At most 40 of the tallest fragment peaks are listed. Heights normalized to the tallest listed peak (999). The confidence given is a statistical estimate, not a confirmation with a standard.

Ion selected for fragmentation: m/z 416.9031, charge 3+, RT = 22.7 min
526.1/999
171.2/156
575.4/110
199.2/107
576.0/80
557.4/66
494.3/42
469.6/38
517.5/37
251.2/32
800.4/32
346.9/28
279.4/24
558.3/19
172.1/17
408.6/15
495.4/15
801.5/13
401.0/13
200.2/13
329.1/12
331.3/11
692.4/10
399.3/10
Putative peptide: VVIHQDPEALK
Estimated confidence: 0.99
Modifications: none
Elemental formula: C56H93N15O17
Precursor error: +0.1 ppm
Matched intensity: 85%
Backbone bonds with an ion: 6 of 10
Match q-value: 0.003
Source protein: Isoleucine--tRNA ligase, cytoplasmic (IARS1, P41252)
Protein positions: 851-861
Precursor neutral mass: 1247.687 Da
Order not fixed by the main ion series: Q5-D6, P7-E8, A9-K11
Labelled peaks: {"171.2": "a2", "199.2": "b2", "279.4": "y5^2", "331.3": "y3", "346.9": "b6^2", "469.6": "y8^2", "526.1": "y9^2", "557.4": "y5", "558.3": "y5+i", "575.4": "y10^2", "692.4": "b6", "800.4": "y7", "801.5": "y7+i"}

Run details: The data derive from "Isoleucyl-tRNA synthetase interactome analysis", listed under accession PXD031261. The sample was taken from Homo sapiens. Sample details: strain: HEK293T; material: cells; extract: anti-Flag affinity purification eluate, in-gel tryptic digest. Digestion protease: trypsin. Run on Orbitrap Fusion Lumos, fragmented with CID. MS2 resolution: low (0.5 m/z tolerance).